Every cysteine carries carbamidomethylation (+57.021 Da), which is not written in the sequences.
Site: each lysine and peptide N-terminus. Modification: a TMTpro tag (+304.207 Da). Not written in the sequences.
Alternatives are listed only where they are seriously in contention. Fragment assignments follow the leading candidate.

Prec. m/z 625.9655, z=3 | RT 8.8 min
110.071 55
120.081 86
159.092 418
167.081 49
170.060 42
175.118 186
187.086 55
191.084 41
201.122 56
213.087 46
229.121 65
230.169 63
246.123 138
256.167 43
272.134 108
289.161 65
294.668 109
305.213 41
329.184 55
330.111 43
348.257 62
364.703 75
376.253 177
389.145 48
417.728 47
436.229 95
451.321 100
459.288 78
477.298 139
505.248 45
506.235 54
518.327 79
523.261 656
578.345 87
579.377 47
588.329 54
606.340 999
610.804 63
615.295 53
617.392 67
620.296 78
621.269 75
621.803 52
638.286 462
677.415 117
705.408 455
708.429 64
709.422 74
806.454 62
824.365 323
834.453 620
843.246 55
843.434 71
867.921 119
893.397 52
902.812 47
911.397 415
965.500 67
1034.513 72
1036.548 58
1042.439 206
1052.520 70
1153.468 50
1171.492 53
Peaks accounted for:
175.12	y1 +R
289.16	y2 +N
436.23	y3 +F
523.26	y4 +S
638.29	y5 +D
824.37	y6 +W
911.40	y7 +S
1042.44	y8 +M
376.25	b1 +A
477.30	b2 +T
606.34	b3 +E
705.41	b4 +V
834.45	b5 +E
965.50	b6 +M
1052.52	b7 +S
272.13	y2-NH3
505.25	y4-H2O
506.24	y4-NH3
1153.47	y9-H2O
459.29	b2-H2O
588.33	b3-H2O
1034.51	b7-H2O
348.26	a1
578.35	a3
677.42	a4
806.45	a5
620.30	parent-NH3 3+
389.15	int. SWD
120.08	imm. F
159.09	imm. W
305.21	whole tag
Assignment: ATEVEMSWDSFNR [very high, 99%]
Modifications: only the fixed ones | Chemical formula: C75[13C]7H123N19[15N]2O27S | Calculated mass: 1874.8794 Da | Mass error: -2.5 ppm | Explained intensity: 75% | Bond coverage: 12 of 12 | Protein match: Advillin (AVIL, O75366) | Species: Homo sapiens | Measured neutral mass: 1874.875 Da

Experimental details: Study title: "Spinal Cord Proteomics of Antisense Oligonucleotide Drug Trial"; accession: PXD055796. The analysed material came from Homo sapiens. The proteins were cleaved with trypsin. Instrument used: Orbitrap Astral. Fragmentation used: HCD.